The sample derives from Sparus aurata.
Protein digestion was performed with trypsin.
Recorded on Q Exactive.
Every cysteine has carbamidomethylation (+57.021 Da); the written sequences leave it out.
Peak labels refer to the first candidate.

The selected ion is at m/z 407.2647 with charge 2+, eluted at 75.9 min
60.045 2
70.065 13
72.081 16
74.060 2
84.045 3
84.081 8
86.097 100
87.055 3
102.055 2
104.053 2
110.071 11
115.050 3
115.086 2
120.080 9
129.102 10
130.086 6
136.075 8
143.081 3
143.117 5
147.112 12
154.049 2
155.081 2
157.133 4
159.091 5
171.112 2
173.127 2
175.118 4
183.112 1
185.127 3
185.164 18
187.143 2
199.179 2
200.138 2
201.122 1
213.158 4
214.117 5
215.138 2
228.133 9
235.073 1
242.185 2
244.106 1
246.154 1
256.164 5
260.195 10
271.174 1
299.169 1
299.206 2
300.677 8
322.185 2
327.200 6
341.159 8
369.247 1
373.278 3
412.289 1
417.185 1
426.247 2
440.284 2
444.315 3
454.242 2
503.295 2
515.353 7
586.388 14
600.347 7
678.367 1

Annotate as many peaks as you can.
y1 at 147.112 | y2 at 260.195 | y3 at 373.278 | y4 at 444.315 | y5 at 515.353 | y6 at 586.388 | b2 at 115.050 | b3 at 228.133 | b4 at 299.169 | y1-H2O at 129.102 | y1-NH3 at 130.086 | y2-H2O at 242.185 | a2 at 87.055 | a3 at 200.138 | a4 at 271.174 | int. AA-CO at 115.086 | int. AA at 143.081 | int. GL-CO at 143.117 | int. LA-CO at 157.133 | int. GL at 171.112 | int. LA at 185.127 | int. AAA at 214.117 | int. LAA at 256.164 | int. LAAA at 327.200 | int. AALL at 369.247 | K-NH3 immonium at 84.081 | L/I immonium at 86.097

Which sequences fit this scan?
GGLAAALLK
Certainty: 0.99

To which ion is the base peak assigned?
m/z 86.097 represents L/I immonium, namely the immonium ion of leucine or isoleucine.

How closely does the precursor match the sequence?
m/z (calc) = 407.2633; error = +3.5 ppm.